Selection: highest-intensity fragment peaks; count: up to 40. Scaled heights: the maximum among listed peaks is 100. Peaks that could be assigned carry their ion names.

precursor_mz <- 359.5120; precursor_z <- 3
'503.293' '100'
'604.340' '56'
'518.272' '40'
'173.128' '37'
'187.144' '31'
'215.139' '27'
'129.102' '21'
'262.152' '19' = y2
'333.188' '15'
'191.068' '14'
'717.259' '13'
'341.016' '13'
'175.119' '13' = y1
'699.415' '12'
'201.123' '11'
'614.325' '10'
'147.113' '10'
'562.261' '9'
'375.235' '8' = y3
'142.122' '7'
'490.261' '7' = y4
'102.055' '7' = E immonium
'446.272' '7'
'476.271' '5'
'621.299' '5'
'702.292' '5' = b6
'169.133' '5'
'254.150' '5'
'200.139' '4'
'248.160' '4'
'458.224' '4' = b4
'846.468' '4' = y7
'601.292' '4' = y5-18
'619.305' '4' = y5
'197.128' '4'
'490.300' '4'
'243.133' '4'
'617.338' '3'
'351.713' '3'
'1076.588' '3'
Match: DDKVEDLSR [probable, 90%]
Elemental formula: C43H73N13O19
Matched intensity: 13%
Cleavages seen: 6 of 8
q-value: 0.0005
Order not fixed by the main ion series: K3-V4

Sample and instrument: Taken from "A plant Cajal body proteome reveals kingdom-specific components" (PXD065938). Biological source: Nicotiana benthamiana. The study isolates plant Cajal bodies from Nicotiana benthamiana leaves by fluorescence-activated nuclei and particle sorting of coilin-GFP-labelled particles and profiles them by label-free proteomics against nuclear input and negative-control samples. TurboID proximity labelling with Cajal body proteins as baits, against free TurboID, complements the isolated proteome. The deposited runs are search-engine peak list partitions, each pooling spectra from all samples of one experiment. The sample: material: leaf nuclear fractions and isolated Cajal bodies; extract: fluorescence-activated sorted nuclei and particles, crosslink reversed; method: label-free, Orbitrap Exploris 480, top20 HCD; pooled peak list. Proteolytic enzyme: trypsin. Fragment peaks have been charge-reduced to 1+ wherever their charge could be determined.